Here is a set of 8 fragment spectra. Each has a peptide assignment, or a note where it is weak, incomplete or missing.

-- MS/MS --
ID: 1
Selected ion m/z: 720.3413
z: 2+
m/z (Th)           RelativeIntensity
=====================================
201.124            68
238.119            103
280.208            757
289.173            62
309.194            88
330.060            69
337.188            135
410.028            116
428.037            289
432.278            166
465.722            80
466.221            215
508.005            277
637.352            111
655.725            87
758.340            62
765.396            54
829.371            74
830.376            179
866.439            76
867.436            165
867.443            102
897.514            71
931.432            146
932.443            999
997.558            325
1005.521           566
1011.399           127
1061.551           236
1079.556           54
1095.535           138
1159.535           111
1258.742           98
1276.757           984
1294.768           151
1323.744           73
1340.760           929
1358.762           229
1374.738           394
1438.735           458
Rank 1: APS[Phospho]VPAAEPEYPK[Label:2H(4)]
Estimated confidence: 70%
Alternatives: something unlisted, probability 30%
Neutral mass: 1438.668 Da
Identified fragments: {"b3-H3PO4": 238.119, "b4-H3PO4": 337.188, "y5": 637.352, "y9": 1005.521, "b10-H2O": 1011.399}

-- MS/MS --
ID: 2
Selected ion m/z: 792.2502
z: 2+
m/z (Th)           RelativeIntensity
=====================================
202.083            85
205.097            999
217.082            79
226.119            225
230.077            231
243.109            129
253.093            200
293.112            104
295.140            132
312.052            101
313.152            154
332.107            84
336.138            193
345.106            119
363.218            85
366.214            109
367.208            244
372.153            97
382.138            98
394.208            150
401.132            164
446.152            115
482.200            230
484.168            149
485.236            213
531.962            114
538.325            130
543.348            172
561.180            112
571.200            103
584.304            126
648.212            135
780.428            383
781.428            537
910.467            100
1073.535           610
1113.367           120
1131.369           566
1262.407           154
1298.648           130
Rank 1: NDDTDSTS[Phospho]TDDMW at M+1
Estimated confidence: 45%
Alternatives: NDDTDST[Phospho]STDDMW at M+1, probability 25%; NDDTDSTST[Phospho]DDMW at M+1, probability 20%
Positional isomers that this scan does not fully resolve.
Source protein: Protein phosphatase 1A (PPM1A, P35813) | Position in protein: 370-382 | Protein's organism: Homo sapiens | Neutral mass: 1582.486 Da (M+1 peak)
Identified fragments, taking the likeliest candidate: {"a2": 202.083, "y1": 205.097, "b2": 230.077, "int DDT": 332.107, "y2": 336.138, "b3": 345.106, "b4": 446.152, "b5": 561.180, "b6": 648.212}

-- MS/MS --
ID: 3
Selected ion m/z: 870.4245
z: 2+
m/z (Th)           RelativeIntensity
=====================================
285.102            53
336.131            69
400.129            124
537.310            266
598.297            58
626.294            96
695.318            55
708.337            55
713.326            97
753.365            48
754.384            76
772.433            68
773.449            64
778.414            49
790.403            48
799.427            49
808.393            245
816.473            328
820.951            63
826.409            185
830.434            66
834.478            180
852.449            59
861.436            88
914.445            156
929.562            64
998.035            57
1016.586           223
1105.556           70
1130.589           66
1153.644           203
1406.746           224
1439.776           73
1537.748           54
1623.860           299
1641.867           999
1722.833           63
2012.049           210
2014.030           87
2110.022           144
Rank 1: TTSQAHSLPLS[Phospho]PASTR[Label:13C(6)]
Estimated confidence: 90%
Molecular formula: C63[13C]6H117N22O28P | Source protein: Nuclear factor NF-kappa-B p105 subunit (NFKB1, P19838) | Position in protein: 897-912 | Protein's organism: Homo sapiens | Neutral mass: 1738.834 Da
Identified fragments: {"y5": 537.310, "a6": 598.297, "b6": 626.294, "b7-H2O": 695.318, "b7": 713.326, "b8-H2O": 808.393, "y8-H3PO4": 816.473, "b8": 826.409, "y8": 914.445, "y9-H3PO4": 929.562, "y10-H3PO4": 1016.586, "b11-H3PO4": 1105.556, "y11-H3PO4": 1153.644, "y14-H3PO4": 1439.776, "y14": 1537.748}

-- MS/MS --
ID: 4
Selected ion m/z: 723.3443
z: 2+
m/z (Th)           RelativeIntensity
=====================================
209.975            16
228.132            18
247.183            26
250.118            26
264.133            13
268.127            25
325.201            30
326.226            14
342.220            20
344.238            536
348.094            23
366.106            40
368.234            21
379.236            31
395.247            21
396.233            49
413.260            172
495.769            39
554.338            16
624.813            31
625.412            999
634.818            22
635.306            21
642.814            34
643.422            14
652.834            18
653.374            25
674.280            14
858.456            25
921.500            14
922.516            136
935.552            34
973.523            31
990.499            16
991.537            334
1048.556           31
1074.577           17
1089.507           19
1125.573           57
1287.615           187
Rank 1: SAPTS[Phospho]PTATNISSK[Label:2H(4)]
Estimated confidence: 80%
Alternatives: something unlisted, probability 20%
Neutral mass: 1444.674 Da
Identified fragments: {"a3": 228.132, "y3": 325.201, "int PTS[Phospho]-H2O": 348.094, "int PTS[Phospho]": 366.106, "y12-H2O++": 635.306, "y6": 653.374, "y9": 922.516, "y10-H3PO4": 991.537, "y10": 1089.507, "y12": 1287.615}

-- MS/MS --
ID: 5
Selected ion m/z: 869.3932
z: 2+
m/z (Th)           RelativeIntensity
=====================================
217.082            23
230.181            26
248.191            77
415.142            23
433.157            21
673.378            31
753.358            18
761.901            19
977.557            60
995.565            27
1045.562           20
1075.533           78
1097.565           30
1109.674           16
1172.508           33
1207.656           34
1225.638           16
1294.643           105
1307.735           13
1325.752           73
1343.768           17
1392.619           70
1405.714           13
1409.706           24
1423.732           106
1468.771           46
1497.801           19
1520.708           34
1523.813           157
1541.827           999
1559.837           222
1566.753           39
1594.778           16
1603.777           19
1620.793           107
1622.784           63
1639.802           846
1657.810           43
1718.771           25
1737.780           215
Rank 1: TDSEK[Label:2H(4)]PFR[Label:13C(6)]GS[Phospho]QS[Phospho]PK[Label:2H(4)]
Estimated confidence: 65%
Alternatives: TDS[Phospho]EK[Label:2H(4)]PFR[Label:13C(6)]GSQS[Phospho]PK[Label:2H(4)], probability 15%; T[Phospho]DSEK[Label:2H(4)]PFR[Label:13C(6)]GSQS[Phospho]PK[Label:2H(4)], probability 5%
Positional isomers that this scan does not fully resolve.
Source protein: Thyroid hormone receptor-associated protein 3 (THRAP3, Q9Y2W1) | Position in protein: 397-410 | Protein's organism: Homo sapiens | Neutral mass: 1736.772 Da
Identified fragments, taking the likeliest candidate: {"b2": 217.082, "y2-H2O": 230.181, "y2": 248.191, "b4-H2O": 415.142, "b4": 433.157, "y9-H3PO4": 1075.533, "b10-H3PO4": 1097.565, "y10-H3PO4": 1207.656, "b11-H3PO4": 1225.638, "b12-H3PO4": 1392.619, "y12-H3PO4": 1423.732, "prec": 1737.780}

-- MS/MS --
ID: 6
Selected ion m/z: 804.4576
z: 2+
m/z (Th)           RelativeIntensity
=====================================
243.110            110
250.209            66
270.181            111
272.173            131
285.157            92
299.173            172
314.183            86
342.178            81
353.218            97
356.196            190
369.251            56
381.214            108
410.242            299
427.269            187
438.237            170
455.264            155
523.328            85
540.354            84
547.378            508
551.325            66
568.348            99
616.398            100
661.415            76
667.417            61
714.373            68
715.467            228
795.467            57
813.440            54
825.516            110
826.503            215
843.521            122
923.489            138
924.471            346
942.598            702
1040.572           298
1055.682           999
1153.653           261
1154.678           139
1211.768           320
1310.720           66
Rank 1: LGQGVLVQVS[Phospho]PSLVK[Label:2H(4)]
Estimated confidence: 99%
Molecular formula: C69H119[2H]4N18O23P | Source protein: Exosome complex component RRP4 (EXOSC2, Q13868) | Position in protein: 166-180 | Protein's organism: Homo sapiens | Neutral mass: 1606.901 Da
Identified fragments: {"int GQG": 243.110, "y2": 250.209, "int GVL": 270.181, "int QGV": 285.157, "b3": 299.173, "int GQGV": 342.178, "b4": 356.196, "int GVLV": 369.251, "a5": 427.269, "b5-NH3": 438.237, "b5": 455.264, "a6": 540.354, "y5": 547.378, "b6-NH3": 551.325, "b6": 568.348, "y6-H3PO4": 616.398, "b7": 667.417, "y6": 714.373, "y7-H3PO4": 715.467, "b8": 795.467, "y7": 813.440, "y8-H3PO4": 843.521, "y8-H2O": 923.489, "y8-NH3": 924.471, "y9-H3PO4": 942.598, "y9": 1040.572, "y10-H3PO4": 1055.682, "y10": 1153.653, "y12-H3PO4": 1211.768}

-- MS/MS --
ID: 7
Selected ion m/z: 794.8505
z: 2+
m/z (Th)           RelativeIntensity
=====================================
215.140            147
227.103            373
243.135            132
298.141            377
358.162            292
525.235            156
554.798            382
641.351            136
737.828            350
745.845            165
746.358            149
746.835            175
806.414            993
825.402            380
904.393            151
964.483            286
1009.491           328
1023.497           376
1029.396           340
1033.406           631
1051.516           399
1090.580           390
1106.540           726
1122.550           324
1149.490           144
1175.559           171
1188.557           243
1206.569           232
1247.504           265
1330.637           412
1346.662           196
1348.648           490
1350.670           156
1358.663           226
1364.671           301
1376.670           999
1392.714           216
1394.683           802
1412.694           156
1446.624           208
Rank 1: AAPEASGTPSSDAVS[Phospho]R[Label:13C(6)]
Estimated confidence: 35%
Alternatives: AAPEASGTPSS[Phospho]DAVSR[Label:13C(6)], probability 30%; AAPEASGTPS[Phospho]SDAVSR[Label:13C(6)], probability 20%
Positional isomers that this scan does not fully resolve.
Source protein: Coronin-1A (CORO1A, P31146) | Position in protein: 417-432 | Protein's organism: Homo sapiens | Neutral mass: 1587.686 Da
Identified fragments, taking the likeliest candidate: {"int APE": 298.141, "y8-H3PO4": 806.414, "y8": 904.393, "y10-H3PO4": 964.483, "y11-H3PO4": 1051.516, "y12-H3PO4": 1122.550, "y11": 1149.490, "y14-H3PO4": 1348.648, "y14": 1446.624}

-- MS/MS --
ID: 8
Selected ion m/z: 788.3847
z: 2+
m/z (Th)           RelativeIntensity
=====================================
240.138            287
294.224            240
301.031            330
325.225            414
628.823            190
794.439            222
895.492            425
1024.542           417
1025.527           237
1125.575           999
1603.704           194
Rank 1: GLS[Phospho]LTETELEELR[Label:13C(6)]
Estimated confidence: 99%
Molecular formula: C57[13C]6H109N16O28P | Source protein: Coiled-coil domain-containing protein 136 (CCDC136, Q96JN2) | Position in protein: 50-62 | Protein's organism: Homo sapiens | Neutral mass: 1574.755 Da
Identified fragments: {"b3-H3PO4": 240.138, "y2": 294.224, "y6": 794.439, "y7": 895.492, "y8": 1024.542, "y9": 1125.575}

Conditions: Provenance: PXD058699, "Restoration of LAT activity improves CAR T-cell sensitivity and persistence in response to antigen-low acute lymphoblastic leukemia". Source organism: Homo sapiens. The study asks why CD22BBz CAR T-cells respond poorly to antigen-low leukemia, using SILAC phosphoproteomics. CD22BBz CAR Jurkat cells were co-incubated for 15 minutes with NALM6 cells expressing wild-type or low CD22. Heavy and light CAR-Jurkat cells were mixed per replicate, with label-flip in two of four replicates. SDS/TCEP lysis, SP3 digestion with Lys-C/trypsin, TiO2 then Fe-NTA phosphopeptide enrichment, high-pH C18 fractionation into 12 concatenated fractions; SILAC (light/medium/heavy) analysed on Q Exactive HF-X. The digest was prepared with trypsin. Spectrometer: Q Exactive HF-X. Fragment m/z values are singly charged equivalents where a charge could be assigned, and as recorded otherwise.